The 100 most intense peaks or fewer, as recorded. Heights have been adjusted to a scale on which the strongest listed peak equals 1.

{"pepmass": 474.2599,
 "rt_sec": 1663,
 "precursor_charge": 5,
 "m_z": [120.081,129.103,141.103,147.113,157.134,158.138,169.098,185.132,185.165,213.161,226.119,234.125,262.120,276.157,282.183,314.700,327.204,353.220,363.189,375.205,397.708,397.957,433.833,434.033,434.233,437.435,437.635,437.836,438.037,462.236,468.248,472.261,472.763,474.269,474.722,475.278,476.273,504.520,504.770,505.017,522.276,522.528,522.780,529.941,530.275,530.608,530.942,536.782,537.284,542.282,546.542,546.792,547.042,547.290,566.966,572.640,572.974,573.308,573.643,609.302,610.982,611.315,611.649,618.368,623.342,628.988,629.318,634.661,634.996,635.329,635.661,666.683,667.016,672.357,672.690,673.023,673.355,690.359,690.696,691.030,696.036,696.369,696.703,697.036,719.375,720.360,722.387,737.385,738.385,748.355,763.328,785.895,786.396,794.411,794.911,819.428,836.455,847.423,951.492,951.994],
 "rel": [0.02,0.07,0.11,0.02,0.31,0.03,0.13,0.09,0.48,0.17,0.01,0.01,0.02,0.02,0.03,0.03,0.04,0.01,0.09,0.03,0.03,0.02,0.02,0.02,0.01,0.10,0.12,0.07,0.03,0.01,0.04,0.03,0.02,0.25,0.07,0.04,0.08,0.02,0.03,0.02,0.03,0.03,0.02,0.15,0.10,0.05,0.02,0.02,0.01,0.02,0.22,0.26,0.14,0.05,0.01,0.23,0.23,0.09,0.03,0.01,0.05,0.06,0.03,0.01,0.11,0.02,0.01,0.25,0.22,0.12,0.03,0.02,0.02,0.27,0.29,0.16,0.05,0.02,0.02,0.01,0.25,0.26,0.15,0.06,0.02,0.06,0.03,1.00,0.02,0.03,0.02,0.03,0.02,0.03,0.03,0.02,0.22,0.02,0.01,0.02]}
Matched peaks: y5^2 (314.700); y7^2 +WE (472.261); y8^2 +E (536.782); y12^2 (794.411); y12^3 (529.941); y13^3 +K (572.640); y14^3 +D (610.982); y15^2 +A (951.492); y15^3 (634.661); y17^3 +AI (696.036); y18^5 +P (437.435); b2 +AL (185.132); b3 +P (282.183); b4 +A (353.220); y12-NH3^2 (785.895); a2 (157.134); internal-PAIAD (468.248); Imm-F (120.081); a2 iso1 (158.138); y18^5 iso1 (437.635); y18^5 iso2 (437.836); y18^5 iso3 (438.037); y7^2 iso1 (472.763); y12^3 iso1 (530.275); y12^3 iso2 (530.608); y12^3 iso3 (530.942); y8^2 iso1 (537.284); y13^3 iso1 (572.974); y13^3 iso2 (573.308); y13^3 iso3 (573.643); y14^3 iso1 (611.315); y14^3 iso2 (611.649); y15^3 iso1 (634.996); y15^3 iso2 (635.329); y15^3 iso3 (635.661); y17^3 iso1 (696.369); y17^3 iso2 (696.703); y17^3 iso3 (697.036); y12-NH3^2 iso1 (786.396); y12^2 iso1 (794.911); y15^2 iso1 (951.994)
Likeliest peptide: ALPAIADKPFRDEWETVRPR
Estimated confidence: 99%
PTMs: none
Elemental formula: C107H167N31O30
Matched intensity: 40%
Backbone bonds with an ion: 10 of 19
Order taken from the database: A1-L2, P9-D12, W14-E15, T16-R20

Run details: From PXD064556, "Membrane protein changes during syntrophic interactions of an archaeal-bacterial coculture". The study's record names Nitratidesulfovibrio vulgaris str. Hildenborough and Methanococcus maripaludis S2. Sample details: material: whole cells; medium: CCMA medium, anaerobic, 37 °C; time: stationary phase. The enzyme used for digestion was trypsin. These are HCD spectra acquired on Orbitrap Exploris 480.